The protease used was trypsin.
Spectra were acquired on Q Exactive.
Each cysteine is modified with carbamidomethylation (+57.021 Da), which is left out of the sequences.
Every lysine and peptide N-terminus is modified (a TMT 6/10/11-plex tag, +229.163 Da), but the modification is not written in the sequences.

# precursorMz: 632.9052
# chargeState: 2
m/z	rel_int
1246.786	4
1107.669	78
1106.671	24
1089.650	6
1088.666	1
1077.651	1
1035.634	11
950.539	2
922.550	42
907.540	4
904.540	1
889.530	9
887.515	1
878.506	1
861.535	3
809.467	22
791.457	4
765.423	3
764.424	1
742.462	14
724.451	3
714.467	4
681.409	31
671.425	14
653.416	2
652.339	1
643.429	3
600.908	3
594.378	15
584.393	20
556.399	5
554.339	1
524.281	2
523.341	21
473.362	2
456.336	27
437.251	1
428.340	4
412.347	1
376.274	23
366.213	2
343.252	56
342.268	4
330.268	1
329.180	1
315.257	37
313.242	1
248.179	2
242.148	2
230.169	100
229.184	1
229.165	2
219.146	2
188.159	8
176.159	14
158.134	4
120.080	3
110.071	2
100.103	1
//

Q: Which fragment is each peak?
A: 376.274 -> y1 +K, 523.341 -> y2 +F, 594.378 -> y3 +A, 681.409 -> y4 +S, 809.467 -> y5 +Q, 922.550 -> y6 +L, 343.252 -> b1 +I, 456.336 -> b2 +L, 584.393 -> b3 +Q, 671.425 -> b4 +S, 742.462 -> b5 +A, 889.530 -> b6 +F, 791.457 -> y5-H2O, 904.540 -> y6-H2O, 653.416 -> b4-H2O, 724.451 -> b5-H2O, 315.257 -> a1, 428.340 -> a2, 556.399 -> a3, 643.429 -> a4, 714.467 -> a5, 861.535 -> a6, 242.148 -> int(LQ), 329.180 -> int(LQS), 120.080 -> imm(F), 230.169 -> intact tag

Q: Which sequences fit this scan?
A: ILQSAFK
Assignment confidence: 99%